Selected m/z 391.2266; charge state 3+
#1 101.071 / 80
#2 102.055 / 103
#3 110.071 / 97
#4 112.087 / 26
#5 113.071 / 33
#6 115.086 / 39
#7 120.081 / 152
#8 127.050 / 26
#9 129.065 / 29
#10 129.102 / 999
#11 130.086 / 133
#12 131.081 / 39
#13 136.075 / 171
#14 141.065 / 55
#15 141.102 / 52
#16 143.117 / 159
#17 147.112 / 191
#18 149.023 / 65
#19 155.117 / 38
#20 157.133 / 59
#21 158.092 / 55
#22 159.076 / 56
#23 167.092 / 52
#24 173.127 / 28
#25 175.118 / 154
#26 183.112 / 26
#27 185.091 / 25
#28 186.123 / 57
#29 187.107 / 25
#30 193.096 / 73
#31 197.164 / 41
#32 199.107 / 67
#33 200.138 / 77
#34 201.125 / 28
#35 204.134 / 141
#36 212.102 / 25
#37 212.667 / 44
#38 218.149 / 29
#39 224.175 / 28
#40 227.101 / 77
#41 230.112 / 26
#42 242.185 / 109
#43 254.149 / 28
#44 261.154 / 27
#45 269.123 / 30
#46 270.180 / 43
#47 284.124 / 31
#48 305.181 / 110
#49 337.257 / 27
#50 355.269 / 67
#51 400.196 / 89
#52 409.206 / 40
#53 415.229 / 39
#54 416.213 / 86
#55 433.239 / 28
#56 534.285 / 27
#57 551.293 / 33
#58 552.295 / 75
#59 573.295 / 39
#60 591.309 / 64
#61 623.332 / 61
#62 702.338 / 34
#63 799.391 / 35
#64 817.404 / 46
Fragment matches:
- y1, 147.112
- y2, 204.134
- y3, 305.181
- y4, 433.239
- y5, 534.285
- y6, 591.309
- y8, 817.404
- y8++, 409.206
- b2, 242.185
- b3, 355.269
- y1-H2O, 129.102
- y1-NH3, 130.086
- y2-H2O, 186.123
- y2-NH3, 187.107
- y4-H2O, 415.229
- y4-NH3, 416.213
- y6-H2O, 573.295
- y7-H2O, 702.338
- y8-H2O, 799.391
- y8-H2O++, 400.196
- b2-H2O, 224.175
- b3-H2O, 337.257
- b4-NH3++, 218.149
- internal PEG, 284.124
- Imm-Q, 101.071
- Imm-E, 102.055
Candidate peptides:
1. LKIPEGTQTGK (prob. 99%)
Modified residues: none
Molecular formula: C51H90N14O17
Calculated monoisotopic mass: 1170.6608 Da
Cleavages seen: 8 of 10
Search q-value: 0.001
Observed mass: 1170.658 Da
Residues the ladder does not order: L1-K2, P4-E5

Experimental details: The digestion used trypsin. Acquired on Q Exactive HF with HCD.